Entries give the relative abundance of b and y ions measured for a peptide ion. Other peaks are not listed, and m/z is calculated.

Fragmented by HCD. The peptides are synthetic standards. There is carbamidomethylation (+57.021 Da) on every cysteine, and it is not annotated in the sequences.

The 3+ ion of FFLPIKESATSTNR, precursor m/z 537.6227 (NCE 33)
175.119 / 5 "y1"
289.162 / 3 "y2"
289.648 / 1 "y5++"
295.144 / 85 "b2"
390.210 / 11 "y3"
408.228 / 4 "b3"
477.242 / 21 "y4"
497.252 / 56 "y9++"
553.794 / 11 "y10++"
578.289 / 27 "y5"
602.320 / 100 "y11++"
649.326 / 14 "y6"
658.862 / 54 "y12++"
732.396 / 4 "y13++"
736.358 / 35 "y7"
865.401 / 42 "y8"
993.496 / 31 "y9"
1106.580 / 8 "y10"
1203.633 / 3 "y11"

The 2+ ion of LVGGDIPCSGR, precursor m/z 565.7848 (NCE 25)
213.160 / 46 "b2"
270.181 / 5 "b3"
288.632 / 3 "y5++"
319.172 / 2 "y3"
327.203 / 2 "b4"
442.230 / 11 "b5"
459.709 / 4 "y9++"
479.203 / 2 "y4"
509.243 / 9 "y10++"
555.314 / 12 "b6"
576.256 / 74 "y5"
689.340 / 12 "y6"
804.367 / 4 "y7"
861.388 / 6 "y8"
918.410 / 100 "y9"
1017.478 / 4 "y10"

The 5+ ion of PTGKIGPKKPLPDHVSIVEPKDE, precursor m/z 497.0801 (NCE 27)
148.060 / 10 "y1"
199.108 / 4 "b2"
244.621 / 18 "y4++"
263.087 / 5 "y2"
358.677 / 2 "y6++"
373.241 / 10 "b11+++"
384.224 / 2 "b4"
390.242 / 1 "b8++"
391.182 / 11 "y3"
454.290 / 10 "b9++"
488.235 / 99 "y4"
489.621 / 28 "b14+++"
522.644 / 31 "b15+++"
551.654 / 100 "b16+++"
554.330 / 1 "b6"
559.358 / 4 "b11++"
589.349 / 41 "b17+++"
617.278 / 20 "y5"
622.372 / 15 "b18+++"
665.398 / 5 "b13++"
682.838 / 4 "y12++"
716.346 / 11 "y6"
733.928 / 4 "b14++"
779.477 / 2 "b8"
783.462 / 2 "b15++"
826.978 / 7 "b16++"
829.430 / 2 "y7"
883.520 / 7 "b17++"
907.572 / 1 "b9"
916.462 / 2 "y8"

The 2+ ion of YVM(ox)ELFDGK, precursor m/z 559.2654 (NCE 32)
147.113 / 5 "y1"
204.134 / 55 "y2"
263.139 / 44 "b2"
319.161 / 28 "y3"
410.174 / 20 "b3"
428.199 / 14 "y7++"
466.230 / 40 "y4"
477.734 / 18 "y8++"
539.217 / 8 "b4"
579.314 / 30 "y5"
708.356 / 43 "y6"
855.392 / 100 "y7"
954.460 / 14 "y8"

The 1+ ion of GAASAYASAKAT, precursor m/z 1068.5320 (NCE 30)
129.066 / 3 "b2"
191.103 / 1 "y2"
200.103 / 8 "b3"
287.135 / 16 "b4"
319.198 / 37 "y3"
358.172 / 38 "b5"
390.235 / 19 "y4"
477.267 / 40 "y5"
521.235 / 41 "b6"
548.304 / 31 "y6"
592.273 / 39 "b7"
679.305 / 29 "b8"
711.367 / 21 "y7"
750.342 / 24 "b9"
782.404 / 6 "y8"
869.436 / 7 "y9"
878.437 / 17 "b10"
940.473 / 4 "y10"
949.474 / 100 "b11"

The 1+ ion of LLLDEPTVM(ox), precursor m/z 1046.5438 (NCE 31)
166.053 / 11 "y1"
227.175 / 11 "b2"
265.122 / 21 "y2"
340.259 / 2 "b3"
366.169 / 4 "y3"
455.286 / 5 "b4"
463.222 / 100 "y4"
584.329 / 6 "b5"
592.265 / 3 "y5"
782.429 / 1 "b7"
881.498 / 2 "b8"

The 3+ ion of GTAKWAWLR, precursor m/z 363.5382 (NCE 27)
159.076 / 20 "b2"
175.119 / 28 "y1"
237.645 / 4 "y3++"
288.203 / 81 "y2"
358.208 / 6 "b4"
366.203 / 2 "y5++"
430.250 / 27 "y6++"
465.769 / 32 "y7++"
474.282 / 88 "y3"
516.293 / 4 "y8++"
544.288 / 8 "b5"
545.319 / 58 "y4"
615.325 / 12 "b6"
731.399 / 100 "y5"
859.494 / 2 "y6"

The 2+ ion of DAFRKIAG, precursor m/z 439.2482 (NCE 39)
147.076 / 46 "y2"
187.071 / 21 "b2"
245.624 / 2 "b4++"
334.140 / 5 "b3"
346.216 / 7 "y6++"
366.214 / 13 "b6++"
381.735 / 10 "y7++"
490.241 / 22 "b4"
544.357 / 13 "y5"
618.336 / 100 "b5"
691.425 / 40 "y6"
731.420 / 7 "b6"
762.462 / 4 "y7"

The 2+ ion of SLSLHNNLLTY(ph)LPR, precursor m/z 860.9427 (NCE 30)
175.119 / 8 "y1"
201.123 / 18 "b2"
272.172 / 33 "y2"
288.155 / 19 "b3"
538.298 / 33 "b5"
628.285 / 11 "y4"
660.827 / 100 "y10++"
717.369 / 7 "y11++"
729.333 / 39 "y5"
760.885 / 33 "y12++"
766.384 / 8 "b7"
817.427 / 7 "y13++"
842.417 / 61 "y6"
879.468 / 25 "b8"
955.501 / 21 "y7"
1069.544 / 37 "y8"
1183.587 / 74 "y9"
1320.646 / 30 "y10"

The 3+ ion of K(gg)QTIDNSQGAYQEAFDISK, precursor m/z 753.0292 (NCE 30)
147.113 / 14 "y1"
234.145 / 58 "y2"
347.229 / 26 "y3"
350.685 / 3 "b5++"
371.204 / 29 "b2"
407.706 / 8 "b6++"
451.222 / 35 "b7++"
462.256 / 43 "y4"
469.235 / 7 "y8++"
472.251 / 19 "b3"
515.252 / 9 "b8++"
543.762 / 43 "b9++"
550.767 / 15 "y9++"
579.281 / 10 "b10++"
585.336 / 26 "b4"
609.324 / 44 "y5"
660.813 / 5 "b11++"
678.825 / 3 "y12++"
680.361 / 63 "y6"
700.362 / 25 "b5"
722.341 / 3 "y13++"
724.842 / 4 "b12++"
779.363 / 3 "y14++"
789.363 / 5 "b13++"
809.404 / 100 "y7"
814.405 / 29 "b6"
898.416 / 2 "b15++"
901.437 / 20 "b7"
937.463 / 62 "y8"
1012.471 / 5 "b17++"
1029.496 / 12 "b8"
1086.517 / 8 "b9"
1100.526 / 73 "y9"
1157.555 / 24 "b10"
1171.563 / 15 "y10"
1228.584 / 60 "y11"
1320.618 / 5 "b11"
1356.643 / 3 "y12"

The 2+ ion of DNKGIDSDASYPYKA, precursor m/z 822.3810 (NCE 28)
218.150 / 35 "y2"
358.172 / 12 "b3"
381.213 / 6 "y3"
415.194 / 24 "b4"
478.266 / 100 "y4"
528.278 / 24 "b5"
641.329 / 12 "y5"
643.305 / 24 "b6"
707.846 / 53 "y13++"
728.361 / 12 "y6"
764.868 / 59 "y14++"
799.398 / 18 "y7"
845.364 / 12 "b8"
1001.457 / 29 "y9"
1003.433 / 6 "b10"
1116.484 / 53 "y10"
1166.496 / 35 "b11"
1229.568 / 12 "y11"
1286.590 / 71 "y12"
1426.612 / 12 "b13"

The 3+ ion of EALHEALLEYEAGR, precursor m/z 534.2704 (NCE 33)
175.119 / 10 "y1"
201.087 / 2 "b2"
232.140 / 16 "y2"
298.145 / 9 "y5++"
303.178 / 63 "y3"
326.158 / 2 "b6++"
382.701 / 1 "b7++"
432.220 / 60 "y4"
451.230 / 14 "b4"
580.273 / 15 "b5"
595.283 / 100 "y5"
651.310 / 49 "b6"
724.326 / 62 "y6"
764.394 / 60 "b7"
837.410 / 12 "y7"
877.478 / 17 "b8"
1006.520 / 13 "b9"

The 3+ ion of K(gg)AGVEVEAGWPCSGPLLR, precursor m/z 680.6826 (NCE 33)
175.119 / 4 "y1"
288.203 / 1 "y2"
314.182 / 3 "b2"
371.204 / 2 "b3"
401.716 / 1 "y7++"
414.217 / 2 "b7++"
449.735 / 1 "b8++"
450.242 / 36 "y8++"
470.272 / 3 "b4"
498.340 / 3 "y4"
543.282 / 2 "y9++"
555.361 / 6 "y5"
599.315 / 7 "b5"
642.393 / 20 "y6"
698.383 / 7 "b6"
802.424 / 19 "y7"
827.426 / 7 "b7"
898.463 / 4 "b8"
899.477 / 100 "y8"
955.484 / 21 "b9"
1085.556 / 2 "y9"
1141.564 / 5 "b10"
1142.578 / 6 "y10"
1213.615 / 2 "y11"